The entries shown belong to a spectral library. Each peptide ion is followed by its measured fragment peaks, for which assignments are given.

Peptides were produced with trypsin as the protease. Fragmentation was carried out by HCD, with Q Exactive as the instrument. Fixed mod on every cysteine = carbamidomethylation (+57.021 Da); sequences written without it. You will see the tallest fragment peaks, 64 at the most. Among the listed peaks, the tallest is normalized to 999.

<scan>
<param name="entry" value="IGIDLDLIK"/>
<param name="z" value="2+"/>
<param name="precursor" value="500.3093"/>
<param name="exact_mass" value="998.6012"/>
<data>
  <ion moz="70.0660" int="68"/>
  <ion moz="72.0817" int="93"/>
  <ion moz="84.0451" int="15"/>
  <ion moz="84.0816" int="23" label="imm(K-NH3)"/>
  <ion moz="86.0972" int="999" label="imm(L/I)"/>
  <ion moz="96.8735" int="19"/>
  <ion moz="102.0555" int="17"/>
  <ion moz="104.0534" int="19"/>
  <ion moz="110.0717" int="23"/>
  <ion moz="116.0710" int="16"/>
  <ion moz="120.0811" int="44"/>
  <ion moz="129.1026" int="41" label="y1-H2O"/>
  <ion moz="130.0869" int="18" label="y1-NH3"/>
  <ion moz="136.0759" int="25"/>
  <ion moz="143.1182" int="63" label="a2"/>
  <ion moz="147.1129" int="45" label="y1"/>
  <ion moz="157.1337" int="123"/>
  <ion moz="171.1129" int="96" label="b2"/>
  <ion moz="173.1287" int="57"/>
  <ion moz="175.1192" int="36"/>
  <ion moz="183.1493" int="20"/>
  <ion moz="185.1287" int="114"/>
  <ion moz="201.1236" int="104" label="internal ID-CO"/>
  <ion moz="211.1443" int="27"/>
  <ion moz="217.1187" int="32"/>
  <ion moz="229.1182" int="26" label="internal ID"/>
  <ion moz="241.1337" int="24"/>
  <ion moz="254.1495" int="28"/>
  <ion moz="258.1605" int="64"/>
  <ion moz="260.1969" int="33" label="y2"/>
  <ion moz="271.1447" int="41"/>
  <ion moz="272.1608" int="67"/>
  <ion moz="298.1404" int="15"/>
  <ion moz="316.1505" int="168"/>
  <ion moz="343.1276" int="16"/>
  <ion moz="344.1448" int="26" label="internal DLD"/>
  <ion moz="356.7400" int="26"/>
  <ion moz="357.2420" int="48"/>
  <ion moz="359.1239" int="17"/>
  <ion moz="367.2343" int="19"/>
  <ion moz="369.1769" int="40"/>
  <ion moz="373.2815" int="20" label="y3"/>
  <ion moz="387.1889" int="31"/>
  <ion moz="399.2231" int="18" label="b4"/>
  <ion moz="429.2361" int="19"/>
  <ion moz="457.2287" int="36" label="internal IDLD"/>
  <ion moz="464.1825" int="26"/>
  <ion moz="472.2268" int="23"/>
  <ion moz="482.1956" int="35"/>
  <ion moz="482.2656" int="21"/>
  <ion moz="488.3099" int="22" label="y4"/>
  <ion moz="502.3367" int="21"/>
  <ion moz="514.2510" int="17"/>
  <ion moz="570.3159" int="20"/>
  <ion moz="577.7947" int="24"/>
  <ion moz="598.8132" int="20"/>
  <ion moz="601.3931" int="44" label="y5"/>
  <ion moz="627.3297" int="76" label="b6"/>
  <ion moz="655.3547" int="33"/>
  <ion moz="712.4745" int="55"/>
  <ion moz="713.4767" int="81"/>
  <ion moz="716.4196" int="127" label="y6"/>
  <ion moz="829.5042" int="69" label="y7"/>
  <ion moz="886.5245" int="227" label="y8"/>
</data>
</scan>
Confidence: firm, 99%

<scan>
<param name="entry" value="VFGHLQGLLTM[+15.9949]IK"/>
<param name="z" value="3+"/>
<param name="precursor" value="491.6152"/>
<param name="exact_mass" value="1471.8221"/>
<data>
  <ion moz="102.0556" int="126"/>
  <ion moz="110.0717" int="209" label="imm(H)"/>
  <ion moz="115.0869" int="440"/>
  <ion moz="120.0811" int="999" label="imm(F)"/>
  <ion moz="129.1025" int="343" label="y1-H2O"/>
  <ion moz="130.0864" int="294" label="y1-NH3"/>
  <ion moz="131.0815" int="129"/>
  <ion moz="136.0756" int="128"/>
  <ion moz="143.0816" int="313"/>
  <ion moz="143.1180" int="320" label="internal GL-CO"/>
  <ion moz="147.1128" int="433" label="y1"/>
  <ion moz="159.1131" int="114"/>
  <ion moz="171.1129" int="147" label="internal GL"/>
  <ion moz="175.1192" int="146"/>
  <ion moz="195.0878" int="398" label="internal GH"/>
  <ion moz="199.1806" int="646" label="internal LL-CO"/>
  <ion moz="215.1388" int="125" label="internal LT"/>
  <ion moz="219.1492" int="576" label="a2"/>
  <ion moz="227.1753" int="366" label="internal LL"/>
  <ion moz="260.1972" int="190" label="y2"/>
  <ion moz="304.1618" int="122"/>
  <ion moz="308.1716" int="178" label="internal GHL"/>
  <ion moz="342.1563" int="400" label="internal FGH"/>
  <ion moz="347.2299" int="166"/>
  <ion moz="407.2328" int="121" label="y3"/>
  <ion moz="418.2662" int="277"/>
  <ion moz="442.2767" int="134"/>
  <ion moz="444.2830" int="114" label="y4-CH4SO"/>
  <ion moz="455.2396" int="197" label="internal FGHL"/>
  <ion moz="495.6975" int="169"/>
  <ion moz="508.2802" int="444" label="y4"/>
  <ion moz="531.3513" int="144"/>
  <ion moz="557.3672" int="192" label="y5-CH4SO"/>
  <ion moz="574.2587" int="130"/>
  <ion moz="574.5965" int="165"/>
  <ion moz="581.8490" int="120" label="y11-CH4SO 2+"/>
  <ion moz="583.2971" int="158"/>
  <ion moz="585.3389" int="276" label="y10 2+"/>
  <ion moz="607.6186" int="129"/>
  <ion moz="613.8535" int="360" label="y11 2+"/>
  <ion moz="614.8422" int="113"/>
  <ion moz="621.3654" int="408" label="y5"/>
  <ion moz="623.8381" int="190"/>
  <ion moz="652.2657" int="119"/>
  <ion moz="655.3851" int="355" label="y12-CH4SO 2+"/>
  <ion moz="678.3769" int="113" label="y12-H2O 2+"/>
  <ion moz="678.8784" int="148" label="y12-H2O 2+ isotope"/>
  <ion moz="680.3764" int="144"/>
  <ion moz="687.3846" int="857" label="y12 2+"/>
  <ion moz="702.2847" int="140"/>
  <ion moz="716.2884" int="210"/>
  <ion moz="724.3439" int="168"/>
  <ion moz="727.4731" int="137" label="y7-CH4SO"/>
  <ion moz="739.3870" int="231" label="b7"/>
  <ion moz="740.4012" int="120"/>
  <ion moz="762.4136" int="116"/>
  <ion moz="781.8500" int="134"/>
  <ion moz="791.4707" int="331" label="y7"/>
  <ion moz="817.3737" int="141"/>
  <ion moz="852.3688" int="168"/>
  <ion moz="860.8876" int="375"/>
  <ion moz="915.4910" int="211"/>
  <ion moz="919.5303" int="217" label="y8"/>
  <ion moz="1032.6117" int="219" label="y9"/>
</data>
</scan>
Confidence: firm, 99%

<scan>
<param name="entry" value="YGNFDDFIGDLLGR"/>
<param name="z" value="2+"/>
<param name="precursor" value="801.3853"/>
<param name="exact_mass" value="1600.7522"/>
<data>
  <ion moz="120.0811" int="84" label="imm(F)"/>
  <ion moz="124.5083" int="33"/>
  <ion moz="136.0758" int="487" label="imm(Y)"/>
  <ion moz="172.0718" int="47" label="internal GN"/>
  <ion moz="175.1189" int="71" label="y1"/>
  <ion moz="179.0488" int="23"/>
  <ion moz="193.0973" int="44" label="a2"/>
  <ion moz="217.0968" int="20"/>
  <ion moz="221.0921" int="186" label="b2"/>
  <ion moz="232.1404" int="270" label="y2"/>
  <ion moz="233.0914" int="29"/>
  <ion moz="234.1237" int="115" label="internal NF-CO"/>
  <ion moz="262.1190" int="66" label="internal NF"/>
  <ion moz="263.1013" int="29" label="internal FD"/>
  <ion moz="307.1411" int="23" label="a3"/>
  <ion moz="318.1079" int="20" label="b3-NH3"/>
  <ion moz="319.1403" int="31" label="internal GNF"/>
  <ion moz="335.1350" int="440" label="b3"/>
  <ion moz="345.2245" int="136" label="y3"/>
  <ion moz="377.1458" int="28" label="internal NFD"/>
  <ion moz="378.1284" int="51" label="internal FDD"/>
  <ion moz="417.1397" int="33"/>
  <ion moz="434.1671" int="35" label="internal GNFD"/>
  <ion moz="437.1826" int="70"/>
  <ion moz="454.2088" int="158" label="a4"/>
  <ion moz="458.3087" int="280" label="y4"/>
  <ion moz="464.2498" int="29"/>
  <ion moz="482.2031" int="63" label="b4"/>
  <ion moz="492.1730" int="29" label="internal NFDD"/>
  <ion moz="532.1710" int="23"/>
  <ion moz="534.1988" int="40"/>
  <ion moz="535.1854" int="20"/>
  <ion moz="573.3354" int="102" label="y5"/>
  <ion moz="580.2050" int="77" label="b5-NH3"/>
  <ion moz="597.2312" int="94" label="b5"/>
  <ion moz="598.2274" int="31"/>
  <ion moz="630.3572" int="999" label="y6"/>
  <ion moz="649.2233" int="30"/>
  <ion moz="667.2361" int="26"/>
  <ion moz="677.2208" int="58"/>
  <ion moz="679.2350" int="27"/>
  <ion moz="694.2467" int="42" label="b6-H2O"/>
  <ion moz="695.2305" int="79" label="b6-NH3"/>
  <ion moz="712.2533" int="42" label="b6"/>
  <ion moz="743.4410" int="543" label="y7"/>
  <ion moz="792.3331" int="27"/>
  <ion moz="792.8754" int="43" label="p-NH3 2+"/>
  <ion moz="797.2860" int="20"/>
  <ion moz="814.3007" int="37"/>
  <ion moz="842.3015" int="53" label="b7-NH3"/>
  <ion moz="859.3238" int="35" label="b7"/>
  <ion moz="878.5820" int="21"/>
  <ion moz="890.5098" int="384" label="y8"/>
  <ion moz="927.3900" int="20"/>
  <ion moz="955.3845" int="25" label="b8-NH3"/>
  <ion moz="972.4027" int="22" label="b8"/>
  <ion moz="1005.5361" int="377" label="y9"/>
  <ion moz="1120.5634" int="607" label="y10"/>
  <ion moz="1267.6324" int="268" label="y11"/>
  <ion moz="1381.6814" int="43" label="y12"/>
  <ion moz="1382.6666" int="23"/>
  <ion moz="1421.6615" int="23" label="y13-NH3"/>
  <ion moz="1438.6938" int="80" label="y13"/>
  <ion moz="1449.6658" int="41"/>
</data>
</scan>
Confidence: firm, 99%

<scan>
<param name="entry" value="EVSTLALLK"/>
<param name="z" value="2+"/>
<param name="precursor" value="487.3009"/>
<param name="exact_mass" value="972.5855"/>
<data>
  <ion moz="70.0659" int="26"/>
  <ion moz="72.0816" int="66" label="imm(V)"/>
  <ion moz="74.0609" int="14" label="imm(T)"/>
  <ion moz="82.8237" int="17"/>
  <ion moz="84.0450" int="22" label="imm(E-H2O)"/>
  <ion moz="84.0815" int="35" label="imm(K-NH3)"/>
  <ion moz="86.0971" int="198" label="imm(L/I)"/>
  <ion moz="88.0400" int="28"/>
  <ion moz="96.8717" int="26"/>
  <ion moz="102.0555" int="25" label="a1"/>
  <ion moz="120.0812" int="27"/>
  <ion moz="129.1025" int="56" label="y1-H2O"/>
  <ion moz="130.0865" int="39" label="y1-NH3"/>
  <ion moz="138.0915" int="17"/>
  <ion moz="141.1024" int="20"/>
  <ion moz="143.0817" int="32"/>
  <ion moz="143.1178" int="16"/>
  <ion moz="147.1128" int="126" label="y1"/>
  <ion moz="153.0659" int="12"/>
  <ion moz="156.1021" int="25"/>
  <ion moz="157.1341" int="11" label="internal LA-CO"/>
  <ion moz="161.0921" int="39" label="internal ST-CO"/>
  <ion moz="171.0762" int="29" label="internal ST-H2O"/>
  <ion moz="175.1190" int="22"/>
  <ion moz="183.1130" int="268"/>
  <ion moz="185.1291" int="20" label="internal LA"/>
  <ion moz="189.0869" int="38" label="internal ST"/>
  <ion moz="191.1175" int="11"/>
  <ion moz="201.1235" int="999" label="a2"/>
  <ion moz="211.1077" int="66" label="b2-H2O"/>
  <ion moz="229.1184" int="154" label="b2"/>
  <ion moz="242.1861" int="20" label="y2-H2O"/>
  <ion moz="260.1970" int="142" label="y2"/>
  <ion moz="284.1616" int="14"/>
  <ion moz="298.1401" int="32" label="b3-H2O"/>
  <ion moz="298.2124" int="27" label="internal LAL"/>
  <ion moz="300.1557" int="12"/>
  <ion moz="302.0970" int="18"/>
  <ion moz="344.1430" int="22"/>
  <ion moz="355.2343" int="42"/>
  <ion moz="363.1670" int="30"/>
  <ion moz="364.2398" int="41" label="y7-H2O 2+"/>
  <ion moz="371.1941" int="21"/>
  <ion moz="373.1361" int="86"/>
  <ion moz="373.2071" int="31" label="internal STLA"/>
  <ion moz="373.2821" int="56" label="y3"/>
  <ion moz="381.1767" int="61"/>
  <ion moz="399.1885" int="19" label="b4-H2O"/>
  <ion moz="399.2597" int="11" label="internal TLAL"/>
  <ion moz="444.3181" int="164" label="y4"/>
  <ion moz="460.2831" int="23"/>
  <ion moz="468.2804" int="13"/>
  <ion moz="494.2628" int="26"/>
  <ion moz="512.2695" int="16" label="b5-H2O"/>
  <ion moz="557.4018" int="141" label="y5"/>
  <ion moz="559.3427" int="32"/>
  <ion moz="583.3110" int="19" label="b6-H2O"/>
  <ion moz="599.3047" int="14"/>
  <ion moz="630.3824" int="74"/>
  <ion moz="658.4498" int="71" label="y6"/>
  <ion moz="692.4406" int="12"/>
  <ion moz="709.4594" int="20"/>
  <ion moz="745.4041" int="207"/>
  <ion moz="745.4935" int="120"/>
</data>
</scan>
Confidence: firm, 99%